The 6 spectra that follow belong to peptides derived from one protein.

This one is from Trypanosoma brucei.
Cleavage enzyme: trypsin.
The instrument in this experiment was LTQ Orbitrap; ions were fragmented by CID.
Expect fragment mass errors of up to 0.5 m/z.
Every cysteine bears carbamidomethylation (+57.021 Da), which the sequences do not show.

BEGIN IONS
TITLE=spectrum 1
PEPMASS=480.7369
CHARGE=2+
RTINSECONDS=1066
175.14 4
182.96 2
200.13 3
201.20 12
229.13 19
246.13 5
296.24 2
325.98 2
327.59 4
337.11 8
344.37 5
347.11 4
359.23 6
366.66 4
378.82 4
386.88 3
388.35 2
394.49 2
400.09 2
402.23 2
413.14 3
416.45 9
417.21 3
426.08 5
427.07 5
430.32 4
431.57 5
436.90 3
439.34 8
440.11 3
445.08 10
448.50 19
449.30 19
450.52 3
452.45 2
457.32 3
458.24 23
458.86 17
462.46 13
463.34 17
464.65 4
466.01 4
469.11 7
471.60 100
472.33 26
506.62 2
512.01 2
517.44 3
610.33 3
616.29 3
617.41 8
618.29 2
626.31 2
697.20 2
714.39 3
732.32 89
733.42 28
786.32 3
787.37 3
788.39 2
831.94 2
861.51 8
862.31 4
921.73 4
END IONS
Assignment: VEDEELAR
Certainty: high
Close rivals: none found
Fragment ions:
175.14: y1
201.20: a2
229.13: b2
246.13: y2
359.23: y3
366.66: y6++
471.60: precursor-H2O++
617.41: y5
618.29: y5 isotope
714.39: y6-H2O
732.32: y6
733.42: y6 isotope
786.32: b7
861.51: y7
862.31: y7 isotope

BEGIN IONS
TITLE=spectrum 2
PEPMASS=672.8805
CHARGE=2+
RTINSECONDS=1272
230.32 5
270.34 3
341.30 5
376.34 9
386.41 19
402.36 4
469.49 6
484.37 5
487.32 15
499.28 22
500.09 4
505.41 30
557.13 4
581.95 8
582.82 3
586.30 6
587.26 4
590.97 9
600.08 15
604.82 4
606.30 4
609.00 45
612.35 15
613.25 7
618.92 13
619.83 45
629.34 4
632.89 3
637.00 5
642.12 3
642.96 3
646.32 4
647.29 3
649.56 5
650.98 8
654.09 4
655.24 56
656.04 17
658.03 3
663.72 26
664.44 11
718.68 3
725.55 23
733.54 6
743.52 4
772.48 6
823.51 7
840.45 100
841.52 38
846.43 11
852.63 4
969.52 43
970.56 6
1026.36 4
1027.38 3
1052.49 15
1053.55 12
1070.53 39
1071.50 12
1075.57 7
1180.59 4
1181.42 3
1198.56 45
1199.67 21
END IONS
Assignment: LRNDILDETKK
Certainty: high
Close rivals: none found
Fragment ions:
270.34: b2
376.34: y3
487.32: y4-H2O
499.28: b4
500.09: b4 isotope
505.41: y4
590.97: b10-H2O++
600.08: b10++
612.35: b5
613.25: b5 isotope
663.72: precursor-H2O++
725.55: b6
733.54: y6
823.51: b7-NH3
840.45: b7
841.52: b7 isotope
846.43: y7
969.52: b8
970.56: b8 isotope
1052.49: b9-H2O
1070.53: b9
1071.50: b9 isotope
1075.57: y9
1180.59: b10-H2O
1181.42: b10-H2O isotope
1198.56: b10
1199.67: b10 isotope

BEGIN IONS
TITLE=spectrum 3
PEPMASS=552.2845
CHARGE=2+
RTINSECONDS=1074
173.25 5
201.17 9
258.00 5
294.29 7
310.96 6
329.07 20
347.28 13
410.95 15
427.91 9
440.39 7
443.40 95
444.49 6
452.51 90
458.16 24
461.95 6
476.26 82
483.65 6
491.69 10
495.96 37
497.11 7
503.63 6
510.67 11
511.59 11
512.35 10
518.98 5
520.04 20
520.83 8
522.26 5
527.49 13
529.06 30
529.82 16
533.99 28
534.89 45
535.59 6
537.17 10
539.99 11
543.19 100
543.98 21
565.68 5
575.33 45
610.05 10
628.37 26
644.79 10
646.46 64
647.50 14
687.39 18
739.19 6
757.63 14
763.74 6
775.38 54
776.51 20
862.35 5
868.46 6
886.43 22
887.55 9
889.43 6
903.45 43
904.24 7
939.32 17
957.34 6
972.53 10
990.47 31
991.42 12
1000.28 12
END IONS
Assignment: ISQEAVEEAK
Certainty: high
Close rivals: none found
Fragment ions:
173.25: a2
201.17: b2
329.07: b3
347.28: y3
452.51: y8++
458.16: b4
476.26: y4
495.96: y9++
543.19: precursor-H2O++
575.33: y5
628.37: b6
646.46: y6
647.50: y6 isotope
775.38: y7
776.51: y7 isotope
868.46: b8-H2O
886.43: b8
887.55: b8 isotope
903.45: y8
957.34: b9
990.47: y9
991.42: y9 isotope

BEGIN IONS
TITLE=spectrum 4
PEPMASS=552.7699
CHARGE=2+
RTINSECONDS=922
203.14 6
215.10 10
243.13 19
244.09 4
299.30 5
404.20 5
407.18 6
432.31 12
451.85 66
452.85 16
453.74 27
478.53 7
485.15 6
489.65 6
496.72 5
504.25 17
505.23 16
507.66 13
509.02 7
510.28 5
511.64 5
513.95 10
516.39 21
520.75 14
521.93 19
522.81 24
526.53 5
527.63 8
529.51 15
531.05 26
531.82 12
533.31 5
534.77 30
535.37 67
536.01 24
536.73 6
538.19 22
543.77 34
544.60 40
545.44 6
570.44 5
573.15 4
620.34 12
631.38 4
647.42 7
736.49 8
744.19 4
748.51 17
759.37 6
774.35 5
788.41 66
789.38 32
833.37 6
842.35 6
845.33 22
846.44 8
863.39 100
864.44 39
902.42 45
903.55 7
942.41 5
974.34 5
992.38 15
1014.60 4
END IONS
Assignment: TTNPADSSVGR
Certainty: high
Close rivals: none found
Fragment ions:
203.14: b2
215.10: y2-NH3
299.30: b3-H2O
451.85: y9++
485.15: b5
543.77: precursor-H2O++
544.60: precursor-NH3++
620.34: y6
774.35: b8
788.41: y8
789.38: y8 isotope
902.42: y9
903.55: y9 isotope

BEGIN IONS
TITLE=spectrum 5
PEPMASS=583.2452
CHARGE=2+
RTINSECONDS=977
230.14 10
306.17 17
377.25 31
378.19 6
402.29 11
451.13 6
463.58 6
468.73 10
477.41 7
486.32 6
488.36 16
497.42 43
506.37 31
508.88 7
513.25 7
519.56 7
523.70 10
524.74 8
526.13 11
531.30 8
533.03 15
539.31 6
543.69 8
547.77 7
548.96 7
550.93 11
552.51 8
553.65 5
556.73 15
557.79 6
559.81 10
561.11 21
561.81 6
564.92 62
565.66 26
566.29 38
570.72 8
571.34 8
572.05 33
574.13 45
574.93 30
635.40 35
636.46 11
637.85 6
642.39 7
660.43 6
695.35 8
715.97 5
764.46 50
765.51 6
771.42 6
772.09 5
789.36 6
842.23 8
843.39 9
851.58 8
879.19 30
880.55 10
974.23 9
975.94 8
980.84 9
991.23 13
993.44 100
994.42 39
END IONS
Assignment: TANDEEEAMR
Certainty: high
Close rivals: none found
Fragment ions:
306.17: y2
377.25: y3
378.19: y3 isotope
402.29: b4
488.36: y4-H2O or y8-H2O++
497.42: y8++
506.37: y4
513.25: b5-H2O
531.30: b5
533.03: y9++
574.13: precursor-H2O++
635.40: y5
636.46: y5 isotope
642.39: b6-H2O
660.43: b6
764.46: y6
765.51: y6 isotope
771.42: b7-H2O
789.36: b7
842.23: b8-H2O
843.39: b8-NH3
879.19: y7
991.23: b9
993.44: y8
994.42: y8 isotope

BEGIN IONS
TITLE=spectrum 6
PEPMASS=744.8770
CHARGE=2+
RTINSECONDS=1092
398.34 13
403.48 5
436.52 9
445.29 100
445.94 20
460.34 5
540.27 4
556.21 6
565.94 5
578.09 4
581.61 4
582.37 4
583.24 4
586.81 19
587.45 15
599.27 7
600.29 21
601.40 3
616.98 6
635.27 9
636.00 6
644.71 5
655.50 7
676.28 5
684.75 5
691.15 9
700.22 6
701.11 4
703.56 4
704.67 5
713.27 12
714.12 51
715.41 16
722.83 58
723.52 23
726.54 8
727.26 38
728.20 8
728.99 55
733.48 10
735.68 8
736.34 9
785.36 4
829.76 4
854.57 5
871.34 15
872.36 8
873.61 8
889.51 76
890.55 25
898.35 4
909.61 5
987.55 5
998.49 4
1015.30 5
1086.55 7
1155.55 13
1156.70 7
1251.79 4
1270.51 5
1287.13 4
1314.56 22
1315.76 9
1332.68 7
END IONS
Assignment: TTNPADSSVGRVER
Certainty: high
Close rivals: none found
Fragment ions:
436.52: y8-H2O++
445.29: y8++
582.37: b6-H2O
586.81: y11++
599.27: y5-NH3
600.29: b6
601.40: b6 isotope
715.41: y6
735.68: precursor-H2O++
785.36: y7-NH3
871.34: y8-H2O
872.36: y8-H2O isotope
889.51: y8
890.55: y8 isotope
987.55: y9-NH3
1086.55: b11
1155.55: y11-NH3
1156.70: y11-NH3 isotope
1314.56: b13

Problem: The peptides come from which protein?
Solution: Cilia- and flagella-associated protein 36 (Tb10.70.1130, Q38B23).

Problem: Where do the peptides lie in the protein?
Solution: TANDEEEAMR (137-146), ISQEAVEEAK (192-201), VEDEELAR (361-368), TTNPADSSVGR (400-410), TTNPADSSVGRVER (400-413), LRNDILDETKK (423-433).

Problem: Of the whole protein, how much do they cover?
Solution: 53 of 433 residues, which is 12%.